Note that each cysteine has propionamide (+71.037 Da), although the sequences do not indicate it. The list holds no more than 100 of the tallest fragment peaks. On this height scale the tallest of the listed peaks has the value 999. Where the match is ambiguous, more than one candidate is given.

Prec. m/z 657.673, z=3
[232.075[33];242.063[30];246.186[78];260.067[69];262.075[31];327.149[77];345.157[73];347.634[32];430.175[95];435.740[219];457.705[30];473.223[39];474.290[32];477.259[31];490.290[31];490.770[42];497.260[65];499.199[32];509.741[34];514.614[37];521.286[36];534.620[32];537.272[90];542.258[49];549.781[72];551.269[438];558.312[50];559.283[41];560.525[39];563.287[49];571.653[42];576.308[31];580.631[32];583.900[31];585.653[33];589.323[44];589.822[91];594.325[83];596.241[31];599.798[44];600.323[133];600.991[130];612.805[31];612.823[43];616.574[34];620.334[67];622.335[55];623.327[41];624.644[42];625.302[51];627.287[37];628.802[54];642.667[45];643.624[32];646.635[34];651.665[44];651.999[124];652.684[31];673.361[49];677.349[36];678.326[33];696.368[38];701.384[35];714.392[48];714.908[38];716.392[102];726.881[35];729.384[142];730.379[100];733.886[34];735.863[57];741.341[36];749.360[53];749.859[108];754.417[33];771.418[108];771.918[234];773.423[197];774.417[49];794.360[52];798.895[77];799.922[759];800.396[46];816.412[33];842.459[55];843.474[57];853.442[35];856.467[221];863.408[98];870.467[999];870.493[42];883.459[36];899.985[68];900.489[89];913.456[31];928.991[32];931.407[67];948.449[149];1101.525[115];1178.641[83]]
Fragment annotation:
b2	232.075
y2	246.186
y9^2	435.740
y4	474.290
y10-H2O^2	490.770
b10-H2O^2	542.258
b10^2	551.269
b11^2	599.798
parent-H2O^3	651.665
parent-NH3^3	651.999
y7	716.392
b15^2	749.360
y8	773.423
b16^2	798.895
y9-NH3	853.442
b17^2	863.408
y9	870.467
b10	1101.525
Hits:
1) CGSLGN[-17.0265]IHHKPGGGQVEVK 30%
Measured neutral mass: 1969.997 Da

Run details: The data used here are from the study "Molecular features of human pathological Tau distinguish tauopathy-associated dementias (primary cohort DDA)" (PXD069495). The analysed material came from Homo sapiens. Sample conditions: material: cerebral cortex; clinical group: Alzheimer disease; extract: sarkosyl-insoluble fraction. For digestion, trypsin was used. Recorded on timsTOF Pro.